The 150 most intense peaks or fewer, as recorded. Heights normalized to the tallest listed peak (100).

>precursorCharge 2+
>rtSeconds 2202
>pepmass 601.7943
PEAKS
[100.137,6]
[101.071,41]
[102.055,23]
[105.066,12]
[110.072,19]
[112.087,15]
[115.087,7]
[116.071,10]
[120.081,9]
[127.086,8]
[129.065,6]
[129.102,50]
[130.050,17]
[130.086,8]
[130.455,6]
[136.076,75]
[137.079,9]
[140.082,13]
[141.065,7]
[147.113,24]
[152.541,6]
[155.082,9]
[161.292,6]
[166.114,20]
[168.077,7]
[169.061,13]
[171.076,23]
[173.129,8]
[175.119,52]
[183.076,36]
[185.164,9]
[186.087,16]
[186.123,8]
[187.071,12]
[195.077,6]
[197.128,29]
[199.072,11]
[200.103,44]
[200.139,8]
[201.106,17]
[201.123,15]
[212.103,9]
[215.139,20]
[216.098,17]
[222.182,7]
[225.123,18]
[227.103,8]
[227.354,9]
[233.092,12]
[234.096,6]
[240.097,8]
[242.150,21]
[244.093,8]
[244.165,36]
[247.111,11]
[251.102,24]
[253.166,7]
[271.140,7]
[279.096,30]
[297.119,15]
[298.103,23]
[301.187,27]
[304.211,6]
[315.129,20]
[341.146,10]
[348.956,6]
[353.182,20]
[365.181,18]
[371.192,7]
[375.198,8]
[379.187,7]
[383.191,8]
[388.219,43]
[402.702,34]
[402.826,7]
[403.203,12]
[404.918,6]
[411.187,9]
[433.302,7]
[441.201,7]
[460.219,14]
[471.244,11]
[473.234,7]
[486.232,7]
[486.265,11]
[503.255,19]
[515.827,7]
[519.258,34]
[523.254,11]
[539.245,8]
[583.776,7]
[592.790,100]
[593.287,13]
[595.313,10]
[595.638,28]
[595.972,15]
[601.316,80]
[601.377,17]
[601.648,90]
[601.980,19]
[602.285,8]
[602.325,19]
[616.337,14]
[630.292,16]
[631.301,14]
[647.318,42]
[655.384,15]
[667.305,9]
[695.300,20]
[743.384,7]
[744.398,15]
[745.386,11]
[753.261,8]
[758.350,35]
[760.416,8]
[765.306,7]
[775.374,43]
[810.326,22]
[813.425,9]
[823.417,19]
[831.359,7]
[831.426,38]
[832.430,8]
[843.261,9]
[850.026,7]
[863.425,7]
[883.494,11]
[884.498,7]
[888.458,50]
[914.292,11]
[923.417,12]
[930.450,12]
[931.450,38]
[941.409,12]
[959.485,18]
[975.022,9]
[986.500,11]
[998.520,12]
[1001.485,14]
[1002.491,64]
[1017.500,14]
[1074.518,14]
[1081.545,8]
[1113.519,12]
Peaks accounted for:
147.11 y1 +K
244.17 y2 +P
301.19 y3 +G
388.22 y4 +S
519.26 y5 +M
647.32 y6 +Q
775.37 y7 +Q
888.46 y8 +L
1017.50 y9 +E
1074.52 y10 +G
186.09 b2 +QG
315.13 b3 +E
129.10 y1-H2O
130.09 y1-NH3
371.19 y4-NH3
630.29 y6-NH3
758.35 y7-NH3
379.19 y7-H2O 2+
168.08 b2-H2O
169.06 b2-NH3
297.12 b3-H2O
298.10 b3-NH3
411.19 b4-NH3
539.25 b5-NH3
667.31 b6-NH3
941.41 b9-H2O
101.07 a1
592.79 prec-H2O 2+
102.06 imm E
593.29 prec-H2O 2+ M+1
Interpretation: QGELQQMSGPK
Confidence: high, 99%
Calculated mass: 1201.5761 Da
Error: -1.7 ppm
Intensity explained: 30%
Bonds covered: 10 of 10
Organism: Homo sapiens
Precursor neutral mass: 1201.574 Da
Residues whose order the peaks leave open: none

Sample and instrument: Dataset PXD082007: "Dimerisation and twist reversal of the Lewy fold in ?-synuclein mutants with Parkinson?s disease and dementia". The specimen is from Homo sapiens. Recorded for this sample: material: brain; extract: sarkosyl-insoluble fraction; clinical group: Parkinson's disease; method: label-free LC-MS/MS, Q Exactive Plus. Proteolysis was carried out with trypsin. The fragmentation method was HCD.